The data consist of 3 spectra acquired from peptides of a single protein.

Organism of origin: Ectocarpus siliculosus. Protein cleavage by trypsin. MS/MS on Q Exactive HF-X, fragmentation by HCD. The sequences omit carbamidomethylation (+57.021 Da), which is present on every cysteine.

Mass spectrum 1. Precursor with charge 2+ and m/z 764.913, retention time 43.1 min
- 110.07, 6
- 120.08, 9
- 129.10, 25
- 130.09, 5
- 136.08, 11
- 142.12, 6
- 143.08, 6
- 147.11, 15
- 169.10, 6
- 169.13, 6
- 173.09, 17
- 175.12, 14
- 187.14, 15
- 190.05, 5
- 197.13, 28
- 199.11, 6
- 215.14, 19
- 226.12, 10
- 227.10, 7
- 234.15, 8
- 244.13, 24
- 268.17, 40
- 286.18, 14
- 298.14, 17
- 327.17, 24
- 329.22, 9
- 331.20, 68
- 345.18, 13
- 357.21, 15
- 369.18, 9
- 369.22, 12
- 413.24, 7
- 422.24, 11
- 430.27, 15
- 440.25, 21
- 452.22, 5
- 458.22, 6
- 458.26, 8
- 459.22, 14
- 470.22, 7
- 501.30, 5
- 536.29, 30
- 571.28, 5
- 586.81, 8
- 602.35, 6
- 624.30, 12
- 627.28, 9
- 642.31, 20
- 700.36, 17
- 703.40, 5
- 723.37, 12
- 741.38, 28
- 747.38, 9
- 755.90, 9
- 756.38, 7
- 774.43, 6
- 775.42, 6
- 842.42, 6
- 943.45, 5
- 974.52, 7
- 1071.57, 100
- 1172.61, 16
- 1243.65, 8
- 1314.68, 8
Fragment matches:
mz,ion
147.11,y1 +K
234.15,y2 +S
331.20,y3 +P
430.27,y4 +V
501.30,y5 +A
602.35,y6 +T
703.40,y7 +T
974.52,y10 +AEA
1071.57,y11 +P
536.29,y11++
1172.61,y12 +T
586.81,y12++
1243.65,y13 +A
1314.68,y14 +A
215.14,b2 +LT
286.18,b3 +A
357.21,b4 +A
458.26,b5 +T
129.10,y1-H2O
130.09,y1-NH3
413.24,y4-NH3
197.13,b2-H2O
268.17,b3-H2O
440.25,b5-H2O
187.14,a2
329.22,a4
755.90,precursor-H2O++
143.08,internal AA
169.10,internal PA
173.09,internal TA
199.11,internal TP
226.12,internal TAA-H2O
244.13,internal TAA
298.14,internal PAE
345.18,internal TAAT
369.18,internal PAEA
470.22,internal PAEAT
Interpretation: LTAATPAEATTAVPSK [secure, 99%]

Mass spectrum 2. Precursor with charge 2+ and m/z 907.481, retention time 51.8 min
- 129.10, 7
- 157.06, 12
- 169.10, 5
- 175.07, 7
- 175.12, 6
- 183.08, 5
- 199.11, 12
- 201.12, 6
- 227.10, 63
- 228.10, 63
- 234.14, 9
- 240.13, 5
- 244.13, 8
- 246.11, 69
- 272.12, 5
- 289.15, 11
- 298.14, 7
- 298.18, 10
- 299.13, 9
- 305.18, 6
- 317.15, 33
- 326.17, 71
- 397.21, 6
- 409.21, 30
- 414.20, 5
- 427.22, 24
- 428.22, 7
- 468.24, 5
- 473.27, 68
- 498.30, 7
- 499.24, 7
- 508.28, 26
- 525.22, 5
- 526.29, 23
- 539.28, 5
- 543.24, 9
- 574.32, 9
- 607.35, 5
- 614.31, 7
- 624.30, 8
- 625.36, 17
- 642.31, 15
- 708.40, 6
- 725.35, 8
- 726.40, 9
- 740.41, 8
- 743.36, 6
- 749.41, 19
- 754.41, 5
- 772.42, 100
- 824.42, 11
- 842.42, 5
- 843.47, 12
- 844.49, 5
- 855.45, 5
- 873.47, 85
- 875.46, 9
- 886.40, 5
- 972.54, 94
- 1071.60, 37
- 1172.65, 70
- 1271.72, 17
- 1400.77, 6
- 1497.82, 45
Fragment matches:
mz,ion
234.14,y2 +SK
305.18,y3 +A
473.27,y5 +PA
574.32,y6 +T
772.42,y8 +PT
873.47,y9 +T
972.54,y10 +V
1071.60,y11 +V
1172.65,y12 +T
1271.72,y13 +V
1400.77,y14 +E
1497.82,y15 +P
749.41,y15++
175.07,b2 +SS
246.11,b3 +A
317.15,b4 +A
414.20,b5 +P
543.24,b6 +E
642.31,b7 +V
743.36,b8 +T
842.42,b9 +V
129.10,y1-H2O
754.41,y8-H2O
855.45,y9-H2O
740.41,y15-H2O++
157.06,b2-H2O
228.10,b3-H2O
299.13,b4-H2O
624.30,b7-H2O
725.35,b8-H2O
824.42,b9-H2O
289.15,a4
614.31,a7
169.10,internal AP
199.11,internal TP
201.12,internal VT
227.10,internal PE
240.13,internal AAP
298.14,internal APE
298.18,internal VTP
326.17,internal PEV
397.21,internal APEV
427.22,internal PEVT
468.24,internal PTTPA
526.29,internal PEVTV
539.28,internal PTTPAA
625.36,internal PEVTVV
Interpretation: SSAAPEVTVVTPTTPAASK [secure, 99%]

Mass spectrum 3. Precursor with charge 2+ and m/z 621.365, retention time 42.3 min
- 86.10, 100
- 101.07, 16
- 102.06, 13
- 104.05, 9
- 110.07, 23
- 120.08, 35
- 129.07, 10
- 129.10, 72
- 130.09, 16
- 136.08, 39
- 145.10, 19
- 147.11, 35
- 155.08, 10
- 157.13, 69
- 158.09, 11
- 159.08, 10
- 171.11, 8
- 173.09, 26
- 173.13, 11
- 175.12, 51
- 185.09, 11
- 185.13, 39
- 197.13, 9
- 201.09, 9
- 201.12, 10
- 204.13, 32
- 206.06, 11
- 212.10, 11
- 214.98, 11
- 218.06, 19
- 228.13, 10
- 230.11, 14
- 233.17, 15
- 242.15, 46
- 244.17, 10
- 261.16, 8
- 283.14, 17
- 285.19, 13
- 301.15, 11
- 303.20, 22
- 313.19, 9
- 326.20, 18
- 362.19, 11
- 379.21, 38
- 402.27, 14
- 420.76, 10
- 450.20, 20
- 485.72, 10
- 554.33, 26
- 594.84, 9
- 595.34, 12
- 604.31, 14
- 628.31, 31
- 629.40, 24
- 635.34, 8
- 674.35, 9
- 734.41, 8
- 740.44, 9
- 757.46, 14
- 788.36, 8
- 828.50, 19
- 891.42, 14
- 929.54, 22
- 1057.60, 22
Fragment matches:
mz,ion
147.11,y1 +K
204.13,y2 +G
303.20,y3 +V
402.27,y4 +V
629.40,y7 +GAV
757.46,y8 +Q
828.50,y9 +A
929.54,y10 +T
1057.60,y12 +GA
185.13,b2 +AL
242.15,b3 +G
313.19,b4 +A
129.10,y1-H2O
130.09,y1-NH3
285.19,y3-H2O
740.44,y8-NH3
157.13,a2
212.10,internal GAT-H2O
228.13,internal GAV
230.11,internal GAT
283.14,internal TAQ-H2O
301.15,internal TAQ
86.10,imm(L/I)
101.07,imm(Q)
Interpretation: ALGATAQGAVVVGK [secure, 99%]

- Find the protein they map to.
  Uncharacterized protein (Esi_0075_0023, D7G6H8).

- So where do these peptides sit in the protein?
  ALGATAQGAVVVGK (14-27), SSAAPEVTVVTPTTPAASK (109-127), LTAATPAEATTAVPSK (128-143).

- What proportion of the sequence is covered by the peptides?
  Coverage by residue: 49 of 227 (22%).